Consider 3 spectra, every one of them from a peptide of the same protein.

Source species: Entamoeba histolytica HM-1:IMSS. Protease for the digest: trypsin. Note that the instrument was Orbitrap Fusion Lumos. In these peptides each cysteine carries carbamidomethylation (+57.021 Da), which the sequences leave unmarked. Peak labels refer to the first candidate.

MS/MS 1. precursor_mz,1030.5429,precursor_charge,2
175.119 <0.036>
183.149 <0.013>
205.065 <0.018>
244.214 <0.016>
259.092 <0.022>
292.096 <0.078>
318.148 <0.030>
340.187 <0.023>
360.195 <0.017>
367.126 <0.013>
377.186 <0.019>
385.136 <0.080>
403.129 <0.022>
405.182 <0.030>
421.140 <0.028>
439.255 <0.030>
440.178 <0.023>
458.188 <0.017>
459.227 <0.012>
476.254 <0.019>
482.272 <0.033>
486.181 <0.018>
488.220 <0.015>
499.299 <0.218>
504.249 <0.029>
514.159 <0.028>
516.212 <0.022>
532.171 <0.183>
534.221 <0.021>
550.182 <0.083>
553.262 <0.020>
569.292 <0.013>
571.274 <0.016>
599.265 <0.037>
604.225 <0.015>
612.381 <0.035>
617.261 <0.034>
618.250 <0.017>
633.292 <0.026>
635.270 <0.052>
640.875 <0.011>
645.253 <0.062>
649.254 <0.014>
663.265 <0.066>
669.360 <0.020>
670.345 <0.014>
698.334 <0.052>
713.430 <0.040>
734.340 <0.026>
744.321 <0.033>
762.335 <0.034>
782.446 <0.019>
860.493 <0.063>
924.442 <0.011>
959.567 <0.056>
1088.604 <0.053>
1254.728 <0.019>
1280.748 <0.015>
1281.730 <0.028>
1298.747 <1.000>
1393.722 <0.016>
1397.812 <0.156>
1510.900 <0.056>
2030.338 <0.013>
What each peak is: 1298.747 is y11; 499.299 is y4; 532.171 is b5-H2O; 1397.812 is y12; 550.182 is b5; 385.136 is b4-H2O; 292.096 is internal-SGM(+15.99); 663.265 is b6; 860.493 is y7; 645.253 is b6-H2O; 959.567 is y8; 1510.900 is y13; 1088.604 is y9; 698.334 is b7-CH4SO; 635.270 is a6; 713.430 is y6; 599.265 is b6-CH4SO; 175.119 is y1; 612.381 is y5; 762.335 is b7; 482.272 is y4-NH3; 744.321 is b7-H2O; 318.148 is internal-GM(+15.99)I; 439.255 is internal-VPIE; 405.182 is internal-SGM(+15.99)I; 1281.730 is y11-NH3; 421.140 is internal-ESGM(+15.99); 734.340 is a7; 340.187 is internal-PIE; 259.092 is b2; 486.181 is b5-CH4SO; 205.065 is internal-GM(+15.99); 360.195 is internal-M(+15.99)IV; 640.875 is y11-H2O++
Candidate: EESGM(+15.99)IVPIEVFTLPLNR (firm, 99%)

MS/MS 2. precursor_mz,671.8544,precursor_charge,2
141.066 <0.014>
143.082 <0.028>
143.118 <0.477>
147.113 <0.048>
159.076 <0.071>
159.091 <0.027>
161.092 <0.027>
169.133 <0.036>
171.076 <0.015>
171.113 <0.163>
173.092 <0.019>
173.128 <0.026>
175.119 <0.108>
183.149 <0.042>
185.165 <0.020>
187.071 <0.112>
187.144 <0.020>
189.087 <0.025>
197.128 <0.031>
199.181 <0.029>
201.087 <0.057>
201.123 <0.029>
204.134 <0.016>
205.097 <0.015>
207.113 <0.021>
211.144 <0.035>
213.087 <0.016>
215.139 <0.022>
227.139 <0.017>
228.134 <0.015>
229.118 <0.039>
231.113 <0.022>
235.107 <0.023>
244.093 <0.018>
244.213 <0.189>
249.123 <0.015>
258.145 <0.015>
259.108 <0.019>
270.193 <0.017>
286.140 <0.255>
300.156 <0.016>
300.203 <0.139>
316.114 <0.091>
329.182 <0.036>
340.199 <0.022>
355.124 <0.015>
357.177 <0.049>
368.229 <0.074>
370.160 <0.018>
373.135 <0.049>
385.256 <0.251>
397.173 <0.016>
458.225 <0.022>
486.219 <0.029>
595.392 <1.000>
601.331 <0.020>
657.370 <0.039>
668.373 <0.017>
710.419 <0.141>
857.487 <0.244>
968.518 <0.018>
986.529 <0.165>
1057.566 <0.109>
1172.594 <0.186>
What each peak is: 595.392 is y5; 143.118 is a2; 286.140 is b3; 385.256 is y3; 857.487 is y7; 1172.594 is y10; 986.529 is y8; 171.113 is b2; 710.419 is y6; 187.071 is internal-DA; 1057.566 is y9; 175.119 is y1; 316.114 is internal-DAE; 368.229 is y3-NH3; 159.076 is internal-DA-CO; 201.087 is internal-AE; 357.177 is b4; 183.149 is internal-PI-CO; 229.118 is internal-ID; 329.182 is a4; 211.144 is internal-PI; 486.219 is b5; 201.123 is internal-ID-CO; 458.225 is a5; 173.092 is internal-AE-CO; 968.518 is y8-H2O; 270.193 is y2-H2O; 213.087 is internal-DP; 300.156 is internal-IDA; 258.145 is a3
Candidate: GIDAEFDPIPIR (firm, 99%)

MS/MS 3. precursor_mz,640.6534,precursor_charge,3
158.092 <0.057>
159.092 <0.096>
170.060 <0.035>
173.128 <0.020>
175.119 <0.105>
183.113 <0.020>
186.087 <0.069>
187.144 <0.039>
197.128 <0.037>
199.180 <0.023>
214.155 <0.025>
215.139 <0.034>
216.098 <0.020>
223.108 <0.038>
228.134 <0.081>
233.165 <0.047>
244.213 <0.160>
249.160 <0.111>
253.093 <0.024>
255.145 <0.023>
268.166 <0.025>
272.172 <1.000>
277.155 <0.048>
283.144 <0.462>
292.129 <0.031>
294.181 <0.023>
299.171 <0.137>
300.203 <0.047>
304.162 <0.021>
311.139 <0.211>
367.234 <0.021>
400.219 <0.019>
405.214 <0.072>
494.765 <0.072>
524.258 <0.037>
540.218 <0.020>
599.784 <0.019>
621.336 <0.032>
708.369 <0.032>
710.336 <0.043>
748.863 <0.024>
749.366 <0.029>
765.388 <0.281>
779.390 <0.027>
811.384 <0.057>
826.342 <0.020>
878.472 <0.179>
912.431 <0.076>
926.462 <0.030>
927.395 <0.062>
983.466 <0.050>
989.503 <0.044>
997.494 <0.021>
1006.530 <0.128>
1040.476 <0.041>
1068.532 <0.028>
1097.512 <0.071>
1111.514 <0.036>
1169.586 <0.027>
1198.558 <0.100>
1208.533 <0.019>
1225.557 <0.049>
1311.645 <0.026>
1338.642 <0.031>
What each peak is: 272.172 is y2; 283.144 is a2; 311.139 is b2; 299.171 is internal-INA; 175.119 is y1; 1198.558 is y10; 159.092 is Imm-W; 228.134 is internal-IN; 912.431 is y7; 1097.512 is y9; 186.087 is internal-NA; 811.384 is y6; 158.092 is y1-NH3; 983.466 is y8; 710.336 is y5; 187.144 is internal-LT-CO; 197.128 is internal-LT-H2O; 524.258 is y4; 215.139 is internal-LT; 749.366 is y13++ 13C; 1311.645 is y11; 253.093 is internal-HD; 748.863 is y13++; 255.145 is y2-NH3; 540.218 is internal-TWHD; 216.098 is internal-TN; 599.784 is y10++; 400.219 is internal-NALT
Candidate: YFINALTNATTWHDPR (firm, 99%)

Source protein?
WW domain-containing protein (EHI_188220, C4M196).

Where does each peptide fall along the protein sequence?
EESGMIVPIEVFTLPLNR (279-296), YFINALTNATTWHDPR (391-406), GIDAEFDPIPIR (456-467).

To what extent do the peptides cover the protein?
The covered part amounts to 46 of 782 residues (6%).